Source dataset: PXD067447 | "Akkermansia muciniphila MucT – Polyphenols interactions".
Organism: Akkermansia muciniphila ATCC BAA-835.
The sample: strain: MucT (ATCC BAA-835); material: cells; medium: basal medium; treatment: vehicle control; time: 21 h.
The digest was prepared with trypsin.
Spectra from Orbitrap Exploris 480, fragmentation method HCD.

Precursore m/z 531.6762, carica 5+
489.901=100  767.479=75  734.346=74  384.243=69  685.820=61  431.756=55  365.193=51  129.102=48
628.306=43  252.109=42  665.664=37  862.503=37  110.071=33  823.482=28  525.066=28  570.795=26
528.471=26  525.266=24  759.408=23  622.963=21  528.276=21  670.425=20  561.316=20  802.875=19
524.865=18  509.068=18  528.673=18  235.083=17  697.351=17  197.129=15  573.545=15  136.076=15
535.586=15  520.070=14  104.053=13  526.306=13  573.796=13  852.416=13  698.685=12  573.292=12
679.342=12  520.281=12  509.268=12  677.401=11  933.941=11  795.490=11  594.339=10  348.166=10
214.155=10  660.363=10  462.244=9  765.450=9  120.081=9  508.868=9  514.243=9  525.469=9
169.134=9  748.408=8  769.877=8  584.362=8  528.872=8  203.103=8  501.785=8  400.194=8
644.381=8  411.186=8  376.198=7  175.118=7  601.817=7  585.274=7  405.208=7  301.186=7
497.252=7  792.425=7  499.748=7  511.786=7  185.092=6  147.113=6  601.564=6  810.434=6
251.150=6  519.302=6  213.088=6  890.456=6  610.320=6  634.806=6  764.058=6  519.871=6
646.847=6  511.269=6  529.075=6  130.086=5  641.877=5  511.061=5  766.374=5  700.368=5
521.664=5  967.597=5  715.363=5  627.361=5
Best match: NHLPVVKYVHPDDFARYEEVAR
Estimated probability: 0.99
Competing matches: none found
Modifications: none; Calculated monoisotopic mass: 2653.3401 Da; Mass error: +1.7 ppm; Intensity explained: 45%; Bond coverage: 15 of 21; From protein: Lipoyl synthase (lipA, B2UR33); Protein positions: 249-270; Residues whose order the peaks leave open: F14-R16, Y17-A21
Annotated peaks: 110.071 Imm-H; 120.081 Imm-F; 136.076 Imm-Y; 169.134 internal-PV-CO; 175.118 y1; 185.092 internal-PD-CO; 197.129 internal-PV; 213.088 internal-PD; 235.083 b2-NH3; 251.150 internal-HL; 252.109 b2; 348.166 b3-NH3; 365.193 b3; 462.244 b4; 489.901 y12+++; 497.252 internal-YVHP; 508.868 y21^5; 509.068 y21^5 isotope; 509.268 y21^5 2nd isotope; 535.586 y13+++; 561.316 b5; 570.795 y9++; 594.339 b10++; 622.963 y15+++; 628.306 y10++; 665.664 y16+++; 685.820 y11++; 698.685 y17+++; 734.346 y12++; 764.058 y19+++; 766.374 y6; 802.875 y13++; 852.416 y14++; 933.941 y15++